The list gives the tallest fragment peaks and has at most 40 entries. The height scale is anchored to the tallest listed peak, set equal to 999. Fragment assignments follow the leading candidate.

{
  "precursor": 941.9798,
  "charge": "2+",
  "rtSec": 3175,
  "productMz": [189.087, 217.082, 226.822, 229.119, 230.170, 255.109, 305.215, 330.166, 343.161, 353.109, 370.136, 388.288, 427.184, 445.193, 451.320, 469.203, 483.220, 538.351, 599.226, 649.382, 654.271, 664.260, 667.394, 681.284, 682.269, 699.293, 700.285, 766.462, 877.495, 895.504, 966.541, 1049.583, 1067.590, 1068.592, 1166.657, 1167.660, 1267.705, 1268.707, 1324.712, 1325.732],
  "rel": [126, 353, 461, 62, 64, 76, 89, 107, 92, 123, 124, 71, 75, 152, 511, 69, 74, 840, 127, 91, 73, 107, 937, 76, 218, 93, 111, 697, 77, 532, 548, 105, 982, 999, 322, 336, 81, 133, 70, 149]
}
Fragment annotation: 189.087 [a2], 217.082 [b2], 229.119 [int(LD)], 305.215 [whole tag], 330.166 [b3], 343.161 [int(LDN)], 427.184 [b4-H2O], 445.193 [b4], 451.320 [y1], 538.351 [y2], 599.226 [b6-NH3], 649.382 [y3-H2O], 667.394 [y3], 699.293 [b7-H2O], 766.462 [y4], 877.495 [y5-H2O], 895.504 [y5], 966.541 [y6], 1049.583 [y7-H2O], 1067.590 [y7], 1068.592 [y7 iso1], 1166.657 [y8], 1167.660 [y8 iso1], 1267.705 [y9]
Candidate: SELDNGTVTAEVESK[+304.2071]
Confidence: 0.99
Next best: none
Mods: a TMTpro tag on K15
Chemical formula: C72[13C]7H132N18[15N]2O32
Theoretical neutral mass: 1881.9492 Da
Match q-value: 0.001
Protein's organism: Bdellovibrio bacteriovorus
Observed mass: 1881.945 Da
Residues whose order the peaks leave open: S1-E2, N5-G6

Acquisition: Peptides were produced with trypsin as the protease. The mass spectrometer used for acquisition was Orbitrap Fusion Lumos.